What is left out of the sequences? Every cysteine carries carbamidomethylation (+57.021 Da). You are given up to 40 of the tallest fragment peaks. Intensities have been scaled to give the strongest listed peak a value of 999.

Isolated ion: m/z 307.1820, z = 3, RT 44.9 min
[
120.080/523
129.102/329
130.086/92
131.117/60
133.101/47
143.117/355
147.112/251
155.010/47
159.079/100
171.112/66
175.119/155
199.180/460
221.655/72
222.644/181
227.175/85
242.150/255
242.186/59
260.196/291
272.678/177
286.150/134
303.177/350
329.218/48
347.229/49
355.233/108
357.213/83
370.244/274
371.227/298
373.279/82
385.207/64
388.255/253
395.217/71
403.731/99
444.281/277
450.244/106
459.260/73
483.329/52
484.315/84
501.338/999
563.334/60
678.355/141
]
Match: LKDLFQR, probability 0.99
Modifications: none; Chemical formula: C42H70N12O11; Precursor mass error: -4.9 ppm; Cleavages seen: 6 of 6; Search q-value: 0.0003; Order taken from the database: none
Matched peaks: 120.080: immonium F, 175.119: y1, 242.186: b2, 286.150: y2-NH3, 303.177: y2, 329.218: a3, 357.213: b3, 395.217: y6-NH3^2+, 403.731: y6^2+, 450.244: y3, 563.334: y4, 678.355: y5

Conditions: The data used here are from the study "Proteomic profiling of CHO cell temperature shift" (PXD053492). The origin of the sample is Cricetulus griseus. Recorded for this sample: strain: CHO-K1 (monoclonal antibody producing); material: cells; medium: SFM-II; treatment: temperature shift to 31 °C. Protease: trypsin. MS2 spectra: HCD, acquired on Orbitrap Eclipse.